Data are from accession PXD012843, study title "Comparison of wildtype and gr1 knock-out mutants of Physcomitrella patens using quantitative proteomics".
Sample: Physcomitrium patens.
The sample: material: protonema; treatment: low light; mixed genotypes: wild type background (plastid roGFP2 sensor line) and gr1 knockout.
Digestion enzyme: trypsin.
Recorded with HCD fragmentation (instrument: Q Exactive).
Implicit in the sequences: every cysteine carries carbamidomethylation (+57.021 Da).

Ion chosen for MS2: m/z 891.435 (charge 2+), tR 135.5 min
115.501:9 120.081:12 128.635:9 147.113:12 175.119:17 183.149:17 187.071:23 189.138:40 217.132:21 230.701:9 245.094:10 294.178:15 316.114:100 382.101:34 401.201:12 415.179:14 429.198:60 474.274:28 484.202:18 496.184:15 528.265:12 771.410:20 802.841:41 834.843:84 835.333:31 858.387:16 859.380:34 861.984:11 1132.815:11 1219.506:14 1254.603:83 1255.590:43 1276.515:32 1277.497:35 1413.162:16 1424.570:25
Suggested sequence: DAEIVPEAGEPEAPMVK
P(correct): 90%
PTMs: none | Molecular formula: C77H124N18O28S | Theoretical neutral mass: 1780.8553 Da | Matched intensity: 37% | Backbone bonds with an ion: 7 of 16 | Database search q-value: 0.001 | Source protein: Uncharacterized protein (LOC112274277, A0A2K1IR35) | Residues: 3009-3025 | Precursor neutral mass: 1780.855 Da
What each peak is:
147.113 y1
187.071 b2
316.114 b3
401.201 a4
429.198 b4
474.274 y4
484.202 internal PEAGE
528.265 b5
771.410 y7
1254.603 y12